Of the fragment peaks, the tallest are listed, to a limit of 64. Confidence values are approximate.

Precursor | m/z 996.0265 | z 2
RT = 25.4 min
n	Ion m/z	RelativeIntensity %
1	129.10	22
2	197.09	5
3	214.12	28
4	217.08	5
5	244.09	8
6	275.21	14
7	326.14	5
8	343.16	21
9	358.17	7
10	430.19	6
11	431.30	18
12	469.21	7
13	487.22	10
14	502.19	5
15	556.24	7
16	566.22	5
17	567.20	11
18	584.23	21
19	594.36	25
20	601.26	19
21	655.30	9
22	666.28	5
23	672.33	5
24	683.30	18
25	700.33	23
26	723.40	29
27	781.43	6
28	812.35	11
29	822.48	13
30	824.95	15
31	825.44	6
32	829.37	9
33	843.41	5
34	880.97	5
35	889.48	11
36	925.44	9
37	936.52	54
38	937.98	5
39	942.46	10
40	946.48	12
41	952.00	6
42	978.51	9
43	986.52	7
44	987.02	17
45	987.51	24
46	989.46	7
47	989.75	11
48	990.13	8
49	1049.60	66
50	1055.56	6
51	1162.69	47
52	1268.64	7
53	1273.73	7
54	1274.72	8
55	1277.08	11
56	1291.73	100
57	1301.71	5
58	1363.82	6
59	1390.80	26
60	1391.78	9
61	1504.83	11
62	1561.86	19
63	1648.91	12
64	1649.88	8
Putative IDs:
  VNESGNVEIINVEYGVKK - near certain
Mods: none; Elemental formula: C87H143N23O30; Error: +0.7 ppm; Intensity explained: 83%; Bond coverage: 15 of 17; Protein match: tRNA pseudouridine synthase Pus10 (pus10, Q6M124); Protein positions: 324-341; Species: Methanococcus maripaludis; Stretches of unproven order: G15-V16
Peak assignments: 1291.73 (y11); 1049.60 (y9); 936.52 (y8); 1162.69 (y10); 723.40 (y6); 214.12 (b2); 1390.80 (y12); 594.36 (y5); 987.51 (precursor-NH3++); 700.33 (b7); 129.10 (y1-H2O); 584.23 (b6-NH3); 343.16 (b3); 601.26 (b6); 1561.86 (y14); 431.30 (y4); 683.30 (b7-NH3); 987.02 (precursor-H2O++); 824.95 (y15++); 275.21 (y2); 822.48 (y7); 946.48 (y17++); 1648.91 (y15); 1504.83 (y13); 812.35 (b8-NH3); 889.48 (y16++); 942.46 (b9); 487.22 (b5); 829.37 (b8); 925.44 (b9-NH3); 244.09 (int. NE); 469.21 (b5-H2O); 358.17 (int. SGNV); 1268.64 (b12); 781.43 (y14++); 430.19 (b4); 326.14 (b3-NH3); 217.08 (int. ES); 197.09 (b2-NH3); 672.33 (a7); 880.97 (y16-NH3++); 937.98 (y17-NH3++)

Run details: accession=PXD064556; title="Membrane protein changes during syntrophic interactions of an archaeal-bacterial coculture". The study covers Nitratidesulfovibrio vulgaris str. Hildenborough and Methanococcus maripaludis S2. The sample: treatment: monoculture; material: whole cells; medium: CCMA medium, anaerobic, 37 °C; time: stationary phase. Proteolytic enzyme: trypsin. The measurements used Orbitrap Exploris 480 as the mass spectrometer and HCD for fragmentation.